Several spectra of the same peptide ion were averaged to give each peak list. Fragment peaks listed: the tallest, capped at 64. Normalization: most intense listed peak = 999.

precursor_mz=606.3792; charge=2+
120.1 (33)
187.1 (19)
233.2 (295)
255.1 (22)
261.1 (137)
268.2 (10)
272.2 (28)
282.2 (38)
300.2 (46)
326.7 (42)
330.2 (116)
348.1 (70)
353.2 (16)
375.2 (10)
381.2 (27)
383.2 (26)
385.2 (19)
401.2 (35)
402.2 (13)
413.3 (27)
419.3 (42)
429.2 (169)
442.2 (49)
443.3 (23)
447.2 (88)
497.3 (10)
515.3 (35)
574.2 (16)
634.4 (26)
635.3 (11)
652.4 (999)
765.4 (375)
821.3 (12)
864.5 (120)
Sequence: FISVLPLGLPR - 99%
Mods: none; Theoretical neutral mass: 1210.7438 Da; Matched intensity: 87%; Cleavages seen: 7 of 10
Matched peaks: 233.2: a2; 255.1: y2-NH3; 261.1: b2; 272.2: y2; 326.7: y6 2+; 330.2: b3-H2O; 348.1: b3; 383.2: y7 2+; 385.2: y3; 419.3: a4; 429.2: b4-H2O; 442.2: y4; 447.2: b4; 634.4: y6-H2O; 652.4: y6; 765.4: y7; 864.5: y8

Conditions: The sample material stems from Rattus norvegicus. The fragmentation method was CID. Expect fragment mass errors of up to 0.5 m/z.